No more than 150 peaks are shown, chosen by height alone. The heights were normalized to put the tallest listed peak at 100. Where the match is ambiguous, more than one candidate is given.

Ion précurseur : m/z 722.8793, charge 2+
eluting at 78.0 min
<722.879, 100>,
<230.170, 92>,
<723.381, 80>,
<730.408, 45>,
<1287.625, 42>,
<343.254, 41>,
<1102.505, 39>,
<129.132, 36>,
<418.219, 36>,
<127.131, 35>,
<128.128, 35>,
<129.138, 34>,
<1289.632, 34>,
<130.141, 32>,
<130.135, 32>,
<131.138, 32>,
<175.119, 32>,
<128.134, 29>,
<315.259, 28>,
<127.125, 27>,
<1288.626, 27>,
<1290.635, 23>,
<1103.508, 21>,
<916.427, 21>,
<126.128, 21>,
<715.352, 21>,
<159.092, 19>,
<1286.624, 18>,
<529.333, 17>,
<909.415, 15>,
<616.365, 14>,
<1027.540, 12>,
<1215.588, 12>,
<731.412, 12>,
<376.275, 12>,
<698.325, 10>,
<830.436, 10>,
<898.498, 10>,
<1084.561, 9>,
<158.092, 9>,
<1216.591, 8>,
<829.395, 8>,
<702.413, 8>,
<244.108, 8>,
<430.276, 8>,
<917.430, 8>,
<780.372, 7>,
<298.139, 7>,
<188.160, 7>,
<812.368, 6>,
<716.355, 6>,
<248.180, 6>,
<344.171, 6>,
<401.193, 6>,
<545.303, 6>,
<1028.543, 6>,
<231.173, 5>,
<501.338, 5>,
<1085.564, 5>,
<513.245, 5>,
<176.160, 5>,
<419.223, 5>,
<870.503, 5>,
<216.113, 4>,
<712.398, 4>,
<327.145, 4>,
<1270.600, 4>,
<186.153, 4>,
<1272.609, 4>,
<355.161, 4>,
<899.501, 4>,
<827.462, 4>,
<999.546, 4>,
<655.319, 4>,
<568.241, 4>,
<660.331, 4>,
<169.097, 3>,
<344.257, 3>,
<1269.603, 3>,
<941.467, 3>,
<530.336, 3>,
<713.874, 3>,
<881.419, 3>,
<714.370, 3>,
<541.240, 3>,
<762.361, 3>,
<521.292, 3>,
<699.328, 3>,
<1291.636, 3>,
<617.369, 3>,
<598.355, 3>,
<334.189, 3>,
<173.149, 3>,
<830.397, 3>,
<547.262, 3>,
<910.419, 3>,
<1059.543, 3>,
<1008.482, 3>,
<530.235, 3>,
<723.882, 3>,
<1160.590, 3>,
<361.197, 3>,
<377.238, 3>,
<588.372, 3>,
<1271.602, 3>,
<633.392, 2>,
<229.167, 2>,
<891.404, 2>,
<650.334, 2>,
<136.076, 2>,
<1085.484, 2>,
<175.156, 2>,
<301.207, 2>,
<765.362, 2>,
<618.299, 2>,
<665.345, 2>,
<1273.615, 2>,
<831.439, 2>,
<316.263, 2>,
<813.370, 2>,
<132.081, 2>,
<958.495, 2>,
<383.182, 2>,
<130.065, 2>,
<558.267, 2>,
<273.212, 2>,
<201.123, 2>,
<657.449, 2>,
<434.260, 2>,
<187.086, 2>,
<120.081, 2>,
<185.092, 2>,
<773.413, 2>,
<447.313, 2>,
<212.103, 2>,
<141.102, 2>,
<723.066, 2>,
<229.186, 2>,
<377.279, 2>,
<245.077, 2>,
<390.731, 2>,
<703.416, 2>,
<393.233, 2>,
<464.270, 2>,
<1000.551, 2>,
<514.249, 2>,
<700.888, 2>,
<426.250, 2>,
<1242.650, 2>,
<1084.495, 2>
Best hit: [TMT6plex]-LWSNPAEGWR
Estimated probability: 0.99
Alternatives: -
Elemental formula: C64[13C]4H98N17[15N]O17
Monoisotopic mass: 1443.7462 Da
Protein: beta-N-acetylhexosaminidase (Hexo1, Q0E8H9)
Taxon: Drosophila melanogaster
Residues the ladder does not order: none
Explained peaks: 722.879 p++, 230.170 intact tag, 723.381 p++ iso1, 730.408 b4, 343.254 b1, 1102.505 y9, 129.132 tag reporter, 418.219 y3, 127.131 tag reporter, 128.128 tag reporter, 129.138 tag reporter, 130.141 tag reporter, 130.135 tag reporter, 131.138 tag reporter, 175.119 y1, 128.134 tag reporter, 315.259 a1, 127.125 tag reporter, 1103.508 y9 iso1, 916.427 y8, 126.128 tag reporter, 715.352 y6, 159.092 imm W, 529.333 b2, 616.365 b3, 1027.540 b7, 731.412 b4 iso1, 698.325 y6-NH3, 898.498 b6, 1084.561 b8, 158.092 y1-NH3, 829.395 y7, 702.413 a4, 244.108 GW internal, 917.430 y8 iso1, 298.139 PAE internal, 812.368 y7-NH3, 716.355 y6 iso1, 344.171 y2-NH3, 401.193 y3-NH3, 1028.543 b7 iso1, 231.173 intact tag iso1, 501.338 a2, 1085.564 b8 iso1, 419.223 y3 iso1, 870.503 a6, 216.113 GW-CO internal, 712.398 b4-H2O, 355.161 PAEG internal, 899.501 b6 iso1, 827.462 b5, 999.546 a7, 169.097 PA internal, 344.257 b1 iso1, 530.336 b2 iso1, 713.874 p-H2O++, 714.370 p-H2O++ iso1, 541.240 PAEGW internal, 699.328 y6-NH3 iso1, 617.369 b3 iso1, 598.355 b3-H2O, 830.397 y7 iso1, 547.262 y4, 530.235 y4-NH3, 723.882 p++ iso2, 361.197 y2, 588.372 a3, 1085.484 y9-NH3, 618.299 y5, 316.263 a1 iso1, 813.370 y7-NH3 iso1, 212.103 NP internal, 141.102 PA-CO internal, 703.416 a4 iso1, 1000.551 a7 iso1, 1084.495 y9-H2O

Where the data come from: The sample was prepared from Drosophila melanogaster. Conditions of this sample: run type: fraction series; strain: w1118; material: thorax (skeletal muscle), male; mixed conditions: age 1 week and 8 weeks; fraction: 7. The proteins had been digested by trypsin. The spectra come from Orbitrap Fusion, and fragmentation was by HCD.